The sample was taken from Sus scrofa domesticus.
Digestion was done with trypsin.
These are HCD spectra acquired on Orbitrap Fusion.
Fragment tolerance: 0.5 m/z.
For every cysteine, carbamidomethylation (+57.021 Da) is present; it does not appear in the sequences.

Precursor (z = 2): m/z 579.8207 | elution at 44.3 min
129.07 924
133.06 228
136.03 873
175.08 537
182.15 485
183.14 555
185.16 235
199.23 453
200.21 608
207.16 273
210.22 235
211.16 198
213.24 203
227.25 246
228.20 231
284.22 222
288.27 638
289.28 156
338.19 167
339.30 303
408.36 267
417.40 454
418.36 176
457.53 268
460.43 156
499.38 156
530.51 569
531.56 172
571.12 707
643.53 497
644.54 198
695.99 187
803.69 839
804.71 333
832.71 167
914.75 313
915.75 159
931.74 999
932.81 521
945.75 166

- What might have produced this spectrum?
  {"QVQCLLELR": 0.99}

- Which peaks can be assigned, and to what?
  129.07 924 unassigned
133.06 228 unassigned
136.03 873 unassigned
175.08 537 y1
182.15 485 unassigned
183.14 555 unassigned
185.16 235 unassigned
199.23 453 unassigned
200.21 608 a2
207.16 273 unassigned
210.22 235 b2-18
211.16 198 unassigned
213.24 203 unassigned
227.25 246 unassigned
228.20 231 unassigned
284.22 222 unassigned
288.27 638 y2
289.28 156 unassigned
338.19 167 b3-18
339.30 303 b3-17
408.36 267 unassigned
417.40 454 y3
418.36 176 y3 isotope
457.53 268 y7-18^2
460.43 156 unassigned
499.38 156 b4-17
530.51 569 y4
531.56 172 y4 isotope
571.12 707 p-18^2
643.53 497 y5
644.54 198 y5 isotope
695.99 187 unassigned
803.69 839 y6
804.71 333 y6 isotope
832.71 167 unassigned
914.75 313 unassigned
915.75 159 unassigned
931.74 999 y7
932.81 521 y7 isotope
945.75 166 unassigned

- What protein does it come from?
  1-phosphatidylinositol 4,5-bisphosphate phosphodiesterase (A0A8D1XMC6), residues 1036 to 1044; it is shared, with other genes numbering 15.

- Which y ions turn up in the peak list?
  y1, y2, y3, y4, y5, y6 and y7.

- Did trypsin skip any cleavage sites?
  No missed sites.

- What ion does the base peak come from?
  You are looking at y7 at m/z 931.74, which corresponds to the last 7 residues (QCLLELR), charge 1+.